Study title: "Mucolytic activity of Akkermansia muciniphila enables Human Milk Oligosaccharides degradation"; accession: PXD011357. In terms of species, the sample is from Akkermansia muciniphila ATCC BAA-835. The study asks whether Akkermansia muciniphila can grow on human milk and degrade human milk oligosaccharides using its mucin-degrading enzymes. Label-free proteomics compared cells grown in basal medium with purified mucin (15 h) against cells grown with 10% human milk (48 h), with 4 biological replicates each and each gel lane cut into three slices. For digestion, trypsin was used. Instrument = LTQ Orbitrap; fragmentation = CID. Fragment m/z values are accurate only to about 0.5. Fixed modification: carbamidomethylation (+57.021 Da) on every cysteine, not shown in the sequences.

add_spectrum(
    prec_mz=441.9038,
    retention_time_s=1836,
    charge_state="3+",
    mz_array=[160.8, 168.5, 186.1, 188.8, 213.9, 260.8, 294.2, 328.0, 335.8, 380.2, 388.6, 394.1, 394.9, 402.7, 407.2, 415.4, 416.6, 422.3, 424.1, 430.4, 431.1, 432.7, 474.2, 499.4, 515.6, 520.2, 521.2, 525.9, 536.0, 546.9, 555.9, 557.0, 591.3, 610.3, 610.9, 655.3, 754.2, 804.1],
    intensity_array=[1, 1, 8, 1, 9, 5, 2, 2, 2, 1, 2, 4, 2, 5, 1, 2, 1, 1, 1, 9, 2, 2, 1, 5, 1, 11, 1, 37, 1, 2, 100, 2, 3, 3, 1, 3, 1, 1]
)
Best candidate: NVLDKYAPEFK (0.99)
PTMs: none
Chemical formula: C62H94N14O18
Mass error: +1.9 ppm
Annotated peaks:
mz,ion
520.2,y4
260.8,y4++
591.3,y5
499.4,y8++
555.9,y9++
213.9,b2
402.7,b7++
546.9,y9-H2O++
186.1,a2
521.2,y4 isotope